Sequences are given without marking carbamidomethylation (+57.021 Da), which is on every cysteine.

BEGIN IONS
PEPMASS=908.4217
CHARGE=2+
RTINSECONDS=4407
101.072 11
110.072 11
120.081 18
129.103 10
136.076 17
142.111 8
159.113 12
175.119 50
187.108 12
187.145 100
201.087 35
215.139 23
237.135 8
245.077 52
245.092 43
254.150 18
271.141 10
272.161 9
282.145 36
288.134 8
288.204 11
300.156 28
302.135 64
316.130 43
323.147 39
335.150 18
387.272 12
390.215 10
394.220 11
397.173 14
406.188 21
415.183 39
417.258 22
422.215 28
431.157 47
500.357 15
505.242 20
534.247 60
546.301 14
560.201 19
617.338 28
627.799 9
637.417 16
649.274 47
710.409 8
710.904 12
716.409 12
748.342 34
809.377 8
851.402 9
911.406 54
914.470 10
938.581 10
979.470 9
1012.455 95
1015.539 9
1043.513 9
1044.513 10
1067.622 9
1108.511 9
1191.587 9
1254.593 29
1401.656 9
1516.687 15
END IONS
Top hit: (+42.01)-ASVDFK(+114.04)TYVDQACR
ID confidence: 99%
Chemical formula: C77H118N22O27S | Theoretical neutral mass: 1814.8257 Da | Share of listed intensity explained: 51% | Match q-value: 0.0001 | Species: Homo sapiens | Neutral mass: 1814.829 Da
Matched peaks: [(1012.455, "y8"), (302.135, "int(SVD)"), (534.247, "y4"), (911.406, "y7"), (175.119, "y1"), (649.274, "y5"), (415.183, "b4"), (282.145, "b3-18"), (201.087, "b2"), (748.342, "y6"), (1254.593, "y9"), (300.156, "b3"), (406.188, "y3"), (505.242, "int(DFK(+114.04))"), (335.150, "y2"), (120.081, "immonium F"), (136.076, "immonium Y"), (1516.687, "y11"), (397.173, "b4-18"), (159.113, "int(SV-28)"), (187.108, "int(SV)"), (101.072, "immonium Q"), (390.215, "int(FK(+114.04))"), (1401.656, "y10"), (272.161, "a3"), (627.799, "y9^2")]

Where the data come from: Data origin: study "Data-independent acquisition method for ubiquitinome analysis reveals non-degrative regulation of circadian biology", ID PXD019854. Material from Homo sapiens was analysed. The sample: strain: U2OS; material: cells; treatment: MG132 (proteasome inhibitor); dose: 10 µM; time: 4 h; medium: DMEM with 10% fetal bovine serum; extract: diGly (K-ε-GG) antibody enrichment; fraction: pool P2. Protein digestion was performed with trypsin. Acquisition details: instrument Q Exactive, fragmentation HCD.